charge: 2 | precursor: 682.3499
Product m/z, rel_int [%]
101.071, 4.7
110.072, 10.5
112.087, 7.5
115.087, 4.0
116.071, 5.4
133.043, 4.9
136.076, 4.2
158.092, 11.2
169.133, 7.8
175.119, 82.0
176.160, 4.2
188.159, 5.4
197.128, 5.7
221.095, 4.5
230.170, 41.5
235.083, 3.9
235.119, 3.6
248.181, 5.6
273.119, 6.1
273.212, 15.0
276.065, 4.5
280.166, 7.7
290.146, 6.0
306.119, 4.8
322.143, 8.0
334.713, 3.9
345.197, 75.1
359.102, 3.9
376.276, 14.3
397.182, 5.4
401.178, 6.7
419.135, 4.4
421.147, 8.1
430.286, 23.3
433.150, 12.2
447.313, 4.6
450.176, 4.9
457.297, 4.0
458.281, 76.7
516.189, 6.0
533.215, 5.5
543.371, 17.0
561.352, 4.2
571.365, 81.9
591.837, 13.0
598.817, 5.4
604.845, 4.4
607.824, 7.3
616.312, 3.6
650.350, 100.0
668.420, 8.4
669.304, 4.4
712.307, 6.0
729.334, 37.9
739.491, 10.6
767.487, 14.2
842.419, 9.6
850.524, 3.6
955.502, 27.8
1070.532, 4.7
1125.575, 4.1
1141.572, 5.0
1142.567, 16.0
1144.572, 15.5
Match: (+229.16)-DLLPVM(+15.99)C(+57.02)DR
Probability: 99%
Calculated mass: 1362.6838 Da
Precursor mass error: +1.0 ppm
Cleavages seen: 8 of 8
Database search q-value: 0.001
Taxon: Mus musculus
Neutral mass: 1362.685 Da
Peak assignments: 112.087 -> imm R-NH3, 133.043 -> imm C(cam), 158.092 -> y1-NH3, 169.133 -> internal-PV-CO, 175.119 -> y1, 197.128 -> internal-PV, 230.170 -> whole tag, 273.119 -> y2-NH3, 276.065 -> internal-C(+57.02)D, 290.146 -> y2, 345.197 -> b1, 430.286 -> a2, 433.150 -> y3-NH3, 450.176 -> y3, 458.281 -> b2, 533.215 -> y4-CH4SO, 543.371 -> a3, 571.365 -> b3, 650.350 -> precursor-CH4SO++, 668.420 -> b4, 729.334 -> y6-CH4SO, 739.491 -> a5, 767.487 -> b5, 842.419 -> y7-CH4SO, 850.524 -> b6-CH4SO, 955.502 -> y8-CH4SO, 1125.575 -> b8-CH4SO

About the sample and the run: Sample from Mus musculus. Conditions of this sample: strain: C57BL/6 background; material: tibialis anterior muscle; health: mixed: healthy and Duchenne muscular dystrophy models; time: 16 weeks of age; multiplexed genotypes: wild type, mdx, mdx52 (3 mice each); fraction: IEF fraction 22. Cleavage enzyme: trypsin. Which instrument and fragmentation? Q Exactive and HCD.